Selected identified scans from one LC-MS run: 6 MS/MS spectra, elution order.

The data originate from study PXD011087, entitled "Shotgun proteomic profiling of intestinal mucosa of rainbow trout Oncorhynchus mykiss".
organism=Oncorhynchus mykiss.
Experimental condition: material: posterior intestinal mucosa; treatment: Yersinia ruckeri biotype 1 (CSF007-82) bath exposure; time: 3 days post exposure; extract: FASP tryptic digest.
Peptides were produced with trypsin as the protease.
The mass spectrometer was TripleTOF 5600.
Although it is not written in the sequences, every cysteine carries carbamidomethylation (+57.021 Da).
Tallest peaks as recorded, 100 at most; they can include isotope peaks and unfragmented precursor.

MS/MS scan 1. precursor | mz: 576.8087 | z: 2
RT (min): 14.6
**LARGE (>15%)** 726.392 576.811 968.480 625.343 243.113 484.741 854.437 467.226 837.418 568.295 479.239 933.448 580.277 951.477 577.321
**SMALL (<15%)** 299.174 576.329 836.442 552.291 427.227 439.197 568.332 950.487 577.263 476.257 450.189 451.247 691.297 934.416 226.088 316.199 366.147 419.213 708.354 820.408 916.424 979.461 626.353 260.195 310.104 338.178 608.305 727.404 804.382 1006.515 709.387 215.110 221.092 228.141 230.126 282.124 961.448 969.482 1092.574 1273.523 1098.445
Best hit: ALNQTGGNHIK, near certain, 99%
Modifications: none
Chemical formula: C48H81N17O16
Intensity explained: 50%
Backbone bonds with an ion: 6 of 10
Labelled peaks:
y2	260.195
b3	299.174
GGNH internal	366.147
y8-NH3 2+	419.213
b4	427.227
y9 2+	484.741
p-NH3 2+	568.295
y6-NH3	608.305
y6	625.343
y7	726.392
y8-H2O	836.442
y8-NH3	837.418
y8	854.437
y9-H2O	950.487
y9-NH3	951.477
y9	968.480
y9 13C	969.482
b10	1006.515

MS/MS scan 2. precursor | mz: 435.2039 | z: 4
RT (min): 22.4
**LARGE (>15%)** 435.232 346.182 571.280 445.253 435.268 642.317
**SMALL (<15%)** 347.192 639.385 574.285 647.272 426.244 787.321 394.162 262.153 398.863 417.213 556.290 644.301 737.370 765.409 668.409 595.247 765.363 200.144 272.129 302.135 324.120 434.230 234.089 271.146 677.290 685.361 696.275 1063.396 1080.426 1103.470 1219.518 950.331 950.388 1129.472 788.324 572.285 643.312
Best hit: ITPAHDHNDYEVGNR, very likely, 90%
Modifications: none
Chemical formula: C73H108N24O26
Intensity explained: 25%
Backbone bonds with an ion: 5 of 14
Labelled peaks:
y2-NH3	272.129
y3	346.182
y4	445.253
y5-H2O	556.290
y5	574.285
b11 2+	647.272
y6	737.370
y9	1103.470

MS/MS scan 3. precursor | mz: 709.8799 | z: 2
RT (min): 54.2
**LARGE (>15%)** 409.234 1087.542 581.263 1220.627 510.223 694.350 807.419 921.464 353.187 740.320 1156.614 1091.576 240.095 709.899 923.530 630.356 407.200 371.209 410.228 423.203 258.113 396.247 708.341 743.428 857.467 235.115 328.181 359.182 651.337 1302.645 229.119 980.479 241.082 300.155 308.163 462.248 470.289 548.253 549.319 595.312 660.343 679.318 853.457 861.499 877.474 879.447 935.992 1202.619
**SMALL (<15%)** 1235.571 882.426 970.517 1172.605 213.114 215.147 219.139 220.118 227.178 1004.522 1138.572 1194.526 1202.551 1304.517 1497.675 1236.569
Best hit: VVEGLNIIASM(ox)EK, near certain, 99%
Modifications: oxidation on M11
Chemical formula: C61H107N15O21S
Intensity explained: 37%
Backbone bonds with an ion: 8 of 12
Labelled peaks:
EGL internal	300.155
b3	328.181
y4	510.223
y5	581.263
b6-NH3	595.312
y12-H2O 2+	651.337
y12 2+	660.343
y6	694.350
y7-CH4SO	743.428
y7	807.419
y8-CH4SO	857.467
y8	921.464
y10	1091.576
y11-CH4SO	1156.614
y11-H2O	1202.619
y11	1220.627
y12-NH3	1302.645

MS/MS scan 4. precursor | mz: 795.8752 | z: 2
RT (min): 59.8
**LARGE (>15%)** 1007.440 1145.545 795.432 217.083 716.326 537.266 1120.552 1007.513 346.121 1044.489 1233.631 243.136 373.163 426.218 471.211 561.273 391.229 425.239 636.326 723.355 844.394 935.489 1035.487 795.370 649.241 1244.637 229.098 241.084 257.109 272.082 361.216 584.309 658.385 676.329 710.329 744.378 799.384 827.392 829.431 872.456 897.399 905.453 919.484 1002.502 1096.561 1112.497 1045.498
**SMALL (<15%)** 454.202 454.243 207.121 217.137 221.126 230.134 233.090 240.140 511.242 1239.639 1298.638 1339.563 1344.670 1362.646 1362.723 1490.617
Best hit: GGNELLYQPEEWR, very likely, 90%
Modifications: none
Chemical formula: C71H103N19O23
Intensity explained: 22%
Backbone bonds with an ion: 6 of 12
Protein's organism: Oncorhynchus mykiss
Labelled peaks:
b5-NH3	454.202
b5	471.211
b6	584.309
y5	716.326
y6	844.394
y7	1007.440
y8	1120.552
y9	1233.631
y10-H2O	1344.670
y10	1362.646

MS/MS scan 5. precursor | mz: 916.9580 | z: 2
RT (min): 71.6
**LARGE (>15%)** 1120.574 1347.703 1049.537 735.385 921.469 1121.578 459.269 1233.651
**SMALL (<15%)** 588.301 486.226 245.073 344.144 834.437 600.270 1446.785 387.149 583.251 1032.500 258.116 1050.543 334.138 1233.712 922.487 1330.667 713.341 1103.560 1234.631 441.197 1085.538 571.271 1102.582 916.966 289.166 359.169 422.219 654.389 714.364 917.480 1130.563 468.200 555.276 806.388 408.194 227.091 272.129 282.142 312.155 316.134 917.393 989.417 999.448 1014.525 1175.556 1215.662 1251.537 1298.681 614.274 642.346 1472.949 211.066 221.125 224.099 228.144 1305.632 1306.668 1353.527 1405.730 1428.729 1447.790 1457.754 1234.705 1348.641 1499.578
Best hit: AADEVNIAQSVFEGINR, near certain, 99%
Modifications: none
Chemical formula: C78H125N23O28
Intensity explained: 72%
Backbone bonds with an ion: 11 of 16
Labelled peaks:
y2	289.166
FEG internal	334.138
DEV internal	344.144
b4	387.149
y4	459.269
b5-H2O	468.200
b5	486.226
y5	588.301
b6	600.270
b7	713.341
y6	735.385
y7	834.437
p 2+	916.966
y8	921.469
y9-NH3	1032.500
y9	1049.537
y9 13C	1050.543
y10-H2O	1102.582
y10-NH3	1103.560
y10	1120.574
y10 13C	1121.578
y11-H2O	1215.662
y11	1233.651
y12-NH3	1330.667
y12	1347.703
y13	1446.785
y13 13C	1447.790

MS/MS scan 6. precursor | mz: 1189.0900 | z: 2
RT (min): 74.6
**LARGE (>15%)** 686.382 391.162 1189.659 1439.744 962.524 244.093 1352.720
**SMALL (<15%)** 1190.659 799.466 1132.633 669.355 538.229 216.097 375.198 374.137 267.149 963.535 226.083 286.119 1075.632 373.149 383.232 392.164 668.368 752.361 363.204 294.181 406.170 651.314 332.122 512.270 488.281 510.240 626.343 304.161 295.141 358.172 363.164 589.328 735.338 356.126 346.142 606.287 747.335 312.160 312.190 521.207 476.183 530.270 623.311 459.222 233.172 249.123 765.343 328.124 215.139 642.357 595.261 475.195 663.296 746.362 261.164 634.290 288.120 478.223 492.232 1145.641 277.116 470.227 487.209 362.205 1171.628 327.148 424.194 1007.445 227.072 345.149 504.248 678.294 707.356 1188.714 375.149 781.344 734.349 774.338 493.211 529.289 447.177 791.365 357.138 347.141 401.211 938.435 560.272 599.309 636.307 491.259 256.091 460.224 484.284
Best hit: NEFFLTGESYGGIYIPTLAER, near certain, 99%
Modifications: none
Chemical formula: C110H161N25O34
Intensity explained: 67%
Backbone bonds with an ion: 15 of 20
Protein's organism: Oncorhynchus mykiss
Labelled peaks:
LT internal	215.139
a2	216.097
b2-H2O	226.083
b2	244.093
EF-CO internal	249.123
EF internal	277.116
TGE internal	288.120
IPT-H2O internal	294.181
y2	304.161
IPT internal	312.190
y3-NH3	358.172
FLT internal	362.205
a3	363.164
b3-H2O	373.149
b3-NH3	374.137
TGES internal	375.149
y3	375.198
PTLA internal	383.232
b3	391.162
b3 13C	392.164
y4	488.281
PTLAE internal	512.270
b4-NH3	521.207
b4	538.229
y5	589.328
b5-NH3	634.290
b5	651.314
y6-H2O	668.368
y6-NH3	669.355
y6	686.382
b6-H2O	734.349
b6-NH3	735.338
b6	752.361
b7-H2O	791.365
y7	799.466
y8	962.524
y8 13C	963.535
b9-H2O	1007.445
y10	1132.633
y12	1352.720
y13	1439.744